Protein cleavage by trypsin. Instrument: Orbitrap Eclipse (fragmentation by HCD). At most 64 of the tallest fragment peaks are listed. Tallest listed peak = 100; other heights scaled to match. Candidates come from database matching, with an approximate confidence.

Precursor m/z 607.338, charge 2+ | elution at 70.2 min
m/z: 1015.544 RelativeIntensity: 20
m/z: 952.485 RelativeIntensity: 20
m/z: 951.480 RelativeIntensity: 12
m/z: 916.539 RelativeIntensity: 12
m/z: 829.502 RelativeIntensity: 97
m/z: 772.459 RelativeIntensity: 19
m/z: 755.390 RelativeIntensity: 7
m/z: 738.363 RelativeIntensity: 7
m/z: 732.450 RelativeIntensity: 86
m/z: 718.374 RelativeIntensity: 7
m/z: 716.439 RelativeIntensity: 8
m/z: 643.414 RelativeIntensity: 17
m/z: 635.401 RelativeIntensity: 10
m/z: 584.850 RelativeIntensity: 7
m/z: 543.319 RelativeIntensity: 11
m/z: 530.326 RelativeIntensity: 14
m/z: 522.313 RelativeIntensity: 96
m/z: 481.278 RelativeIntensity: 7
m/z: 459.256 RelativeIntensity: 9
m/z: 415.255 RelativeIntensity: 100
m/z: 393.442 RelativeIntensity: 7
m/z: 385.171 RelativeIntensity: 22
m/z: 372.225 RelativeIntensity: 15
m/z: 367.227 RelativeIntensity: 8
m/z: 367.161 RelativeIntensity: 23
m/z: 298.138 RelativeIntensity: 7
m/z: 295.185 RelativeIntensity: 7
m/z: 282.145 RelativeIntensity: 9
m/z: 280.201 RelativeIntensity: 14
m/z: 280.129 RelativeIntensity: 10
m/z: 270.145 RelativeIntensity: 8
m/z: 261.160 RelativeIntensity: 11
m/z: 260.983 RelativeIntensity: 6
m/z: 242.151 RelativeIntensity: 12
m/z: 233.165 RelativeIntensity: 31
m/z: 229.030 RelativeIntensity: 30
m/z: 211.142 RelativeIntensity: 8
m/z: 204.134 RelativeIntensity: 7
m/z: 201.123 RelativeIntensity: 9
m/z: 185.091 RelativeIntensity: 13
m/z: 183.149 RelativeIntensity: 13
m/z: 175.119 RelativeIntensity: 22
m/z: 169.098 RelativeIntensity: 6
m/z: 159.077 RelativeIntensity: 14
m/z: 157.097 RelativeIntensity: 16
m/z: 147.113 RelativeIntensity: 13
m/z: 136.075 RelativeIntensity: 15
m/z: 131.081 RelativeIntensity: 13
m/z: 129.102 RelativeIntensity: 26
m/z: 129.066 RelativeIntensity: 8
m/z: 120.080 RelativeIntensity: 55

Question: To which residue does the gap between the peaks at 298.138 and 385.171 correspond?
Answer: Measured gap 87.033 versus residue mass 87.032: a match to serine (S).

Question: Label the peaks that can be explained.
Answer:
| m/z | ion |
|---|---|
| 175.119 | y1 +R |
| 522.313 | y4 +PHL |
| 635.401 | y5 +I |
| 732.450 | y6 +P |
| 829.502 | y7 +P |
| 415.255 | y7++ |
| 916.539 | y8 +S |
| 298.138 | b3 +[Gln->pyro-Glu]-QSV |
| 385.171 | b4 +S |
| 280.129 | b3-H2O |
| 367.161 | b4-H2O |
| 270.145 | a3 |
| 157.097 | internal-SP-CO |
| 183.149 | internal-PI-CO |
| 185.091 | internal-SP |
| 211.142 | internal-PI |
| 282.145 | internal-SPP |

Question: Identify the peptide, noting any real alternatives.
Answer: {"[Gln->pyro-Glu]-QSVSPPIPHLR": 0.99}

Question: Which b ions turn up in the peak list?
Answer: b3 and b4.

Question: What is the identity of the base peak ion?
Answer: m/z 415.255 is identified as y7++, representing the last 7 residues (PPIPHLR), charge 2+.